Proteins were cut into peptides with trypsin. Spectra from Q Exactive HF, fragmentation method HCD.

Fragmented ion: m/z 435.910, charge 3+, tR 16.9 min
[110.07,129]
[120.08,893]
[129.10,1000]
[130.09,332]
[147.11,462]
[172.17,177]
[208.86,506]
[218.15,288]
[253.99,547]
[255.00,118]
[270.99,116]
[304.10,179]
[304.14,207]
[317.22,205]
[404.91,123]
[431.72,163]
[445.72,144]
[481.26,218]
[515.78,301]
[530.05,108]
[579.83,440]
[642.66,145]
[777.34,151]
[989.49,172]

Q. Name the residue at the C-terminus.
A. Lysine (K)

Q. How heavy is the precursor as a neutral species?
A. 1304.708 Da. Working: subtract the proton mass 1.00728 from the m/z, then multiply by 3.

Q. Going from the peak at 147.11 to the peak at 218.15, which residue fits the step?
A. Subtraction gives 71.04, which matches the residue mass of alanine (A) (71.04).

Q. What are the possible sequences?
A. FKDRDDIVVAK
Conf.: almost certain

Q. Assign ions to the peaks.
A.
mz,ion
120.08,imm(F)
129.10,y1-H2O
130.09,y1-NH3
147.11,y1
218.15,y2
317.22,y3
445.72,b7++
515.78,y9++
579.83,y10++
777.34,b6